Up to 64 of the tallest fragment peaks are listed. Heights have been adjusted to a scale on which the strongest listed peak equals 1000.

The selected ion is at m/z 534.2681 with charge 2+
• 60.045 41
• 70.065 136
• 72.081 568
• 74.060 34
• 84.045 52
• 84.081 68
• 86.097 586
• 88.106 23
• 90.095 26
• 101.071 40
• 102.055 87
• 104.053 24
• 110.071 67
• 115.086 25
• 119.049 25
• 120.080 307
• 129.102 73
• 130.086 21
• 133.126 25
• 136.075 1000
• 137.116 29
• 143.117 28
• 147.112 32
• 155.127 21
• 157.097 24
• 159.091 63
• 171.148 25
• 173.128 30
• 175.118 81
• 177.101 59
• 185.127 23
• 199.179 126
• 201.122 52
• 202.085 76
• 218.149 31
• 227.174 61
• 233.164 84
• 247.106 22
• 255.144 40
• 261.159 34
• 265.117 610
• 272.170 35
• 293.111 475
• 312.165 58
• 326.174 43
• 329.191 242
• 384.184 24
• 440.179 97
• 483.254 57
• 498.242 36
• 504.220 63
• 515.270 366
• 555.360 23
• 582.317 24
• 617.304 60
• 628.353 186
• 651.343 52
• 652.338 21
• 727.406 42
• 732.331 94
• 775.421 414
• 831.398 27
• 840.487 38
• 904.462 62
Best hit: YEFLWGPR
Estimated confidence: 0.90
PTMs: none
Molecular formula: C53H70N12O12
Calculated monoisotopic mass: 1066.5236 Da
Error: -1.8 ppm
Measured neutral mass: 1066.522 Da
Residues whose order the peaks leave open: none
Assignments: P immonium 70.07; E-H2O immonium 84.05; L/I immonium 86.10; E immonium 102.06; F immonium 120.08; Y immonium 136.08; W immonium 159.09; y1 175.12; int FL-CO 233.16; y2-NH3 255.14; int FL 261.16; a2 265.12; y2 272.17; b2 293.11; y3-NH3 312.17; y3 329.19; b3 440.18; y4-NH3 498.24; y4 515.27; y5 628.35; y6 775.42; y7 904.46

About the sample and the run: The origin of the sample is Homo sapiens. Sample details: strain: U2OS; material: cells; method: SILAC labelling, Q Exactive. Protease used: trypsin. Frag. method: HCD.